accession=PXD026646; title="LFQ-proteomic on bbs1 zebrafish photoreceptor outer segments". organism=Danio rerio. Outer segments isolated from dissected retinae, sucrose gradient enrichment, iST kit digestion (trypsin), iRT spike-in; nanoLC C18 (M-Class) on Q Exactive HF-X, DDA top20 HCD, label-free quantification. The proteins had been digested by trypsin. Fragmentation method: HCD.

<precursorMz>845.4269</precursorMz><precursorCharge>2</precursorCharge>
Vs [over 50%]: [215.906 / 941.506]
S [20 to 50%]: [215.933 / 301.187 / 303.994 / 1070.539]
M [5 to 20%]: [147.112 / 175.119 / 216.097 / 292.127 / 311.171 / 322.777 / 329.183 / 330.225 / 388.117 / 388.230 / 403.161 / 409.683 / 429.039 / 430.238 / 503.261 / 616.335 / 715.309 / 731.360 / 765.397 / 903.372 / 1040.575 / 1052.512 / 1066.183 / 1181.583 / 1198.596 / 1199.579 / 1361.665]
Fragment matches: 175.119 is y1+, 216.097 is int. SQ, 292.127 is int. QY, 301.187 is a3+, 311.171 is b3-H2O+, 329.183 is b3+, 388.230 is y3+, 503.261 is y4+, 616.335 is y5+, 731.360 is y6+, 941.506 is y8+, 1070.539 is y9+, 1181.583 is y10-NH3+, 1198.596 is y10+, 1361.665 is y11+
Match: LSQYQEPLDLDNVR - high, 99%
Modifications: none | Calculated mass: 1688.8370 Da | Precursor error: +1.4 ppm | Intensity explained: 56% | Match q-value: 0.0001 | Taxon: Danio rerio | Order taken from the database: L1-Q3, P7-L8, N12-V13